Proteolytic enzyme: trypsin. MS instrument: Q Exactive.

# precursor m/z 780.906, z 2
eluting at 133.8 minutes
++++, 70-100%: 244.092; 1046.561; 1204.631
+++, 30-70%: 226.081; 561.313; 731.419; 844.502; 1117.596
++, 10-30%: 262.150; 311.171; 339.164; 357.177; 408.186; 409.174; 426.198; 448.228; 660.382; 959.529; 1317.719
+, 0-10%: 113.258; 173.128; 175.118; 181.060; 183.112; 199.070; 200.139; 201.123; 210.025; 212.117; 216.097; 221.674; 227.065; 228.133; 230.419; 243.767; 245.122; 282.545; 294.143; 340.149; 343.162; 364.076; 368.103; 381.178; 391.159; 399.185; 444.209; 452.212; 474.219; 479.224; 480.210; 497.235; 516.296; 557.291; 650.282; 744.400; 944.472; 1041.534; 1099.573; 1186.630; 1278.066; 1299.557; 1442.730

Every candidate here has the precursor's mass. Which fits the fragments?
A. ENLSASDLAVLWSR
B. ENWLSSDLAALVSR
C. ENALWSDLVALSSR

A, which is ENLSASDLAVLWSR.

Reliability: almost certain, 99%
What each peak is: [(173.128, "int LS-CO"), (175.118, "y1"), (183.112, "int LS-H2O"), (200.139, "int NL-CO"), (201.123, "int LS"), (216.097, "a2"), (226.081, "b2-H2O"), (227.065, "b2-NH3"), (228.133, "int NL"), (244.092, "b2"), (245.122, "y2-NH3"), (262.150, "y2"), (339.164, "b3-H2O"), (340.149, "b3-NH3"), (357.177, "b3"), (426.198, "b4-H2O"), (444.209, "b4"), (448.228, "y3"), (497.235, "b5-H2O"), (561.313, "y4"), (660.382, "y5"), (731.419, "y6"), (844.502, "y7"), (959.529, "y8"), (1046.561, "y9"), (1117.596, "y10"), (1186.630, "y11-H2O"), (1204.631, "y11"), (1317.719, "y12")]